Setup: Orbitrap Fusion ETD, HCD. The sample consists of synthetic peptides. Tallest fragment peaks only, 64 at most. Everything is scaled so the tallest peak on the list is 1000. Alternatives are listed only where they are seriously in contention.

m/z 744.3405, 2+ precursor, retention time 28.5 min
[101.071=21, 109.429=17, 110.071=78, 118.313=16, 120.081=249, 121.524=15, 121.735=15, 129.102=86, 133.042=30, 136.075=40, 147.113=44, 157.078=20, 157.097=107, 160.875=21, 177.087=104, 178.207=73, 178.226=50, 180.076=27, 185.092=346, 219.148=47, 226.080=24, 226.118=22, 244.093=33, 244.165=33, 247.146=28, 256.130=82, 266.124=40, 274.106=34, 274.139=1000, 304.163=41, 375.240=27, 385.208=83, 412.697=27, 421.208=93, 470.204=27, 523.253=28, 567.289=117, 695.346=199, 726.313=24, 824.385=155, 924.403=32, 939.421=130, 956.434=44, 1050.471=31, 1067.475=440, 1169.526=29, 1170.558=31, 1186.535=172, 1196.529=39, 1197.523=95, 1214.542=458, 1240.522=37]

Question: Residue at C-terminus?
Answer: A, that is, alanine.

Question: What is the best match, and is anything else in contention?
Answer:
#1 HQSTLQEDQFPSA: very high

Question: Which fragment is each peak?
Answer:
y3	274.14
b10	1214.54
b9	1067.48
PS internal	185.09
immonium F	120.08
b6	695.35
a10	1186.54
b7	824.39
b8	939.42
b5	567.29
PS-CO internal	157.10
y2	177.09
b10-NH3	1197.52
y4	421.21
y3-H2O	256.13
immonium H	110.07
b2	266.12
b10-H2O	1196.53
DQ internal	244.09
b7++	412.70
immonium Q	101.07

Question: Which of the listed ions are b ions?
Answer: b2, b5, b6, b7, b8, b9 and b10.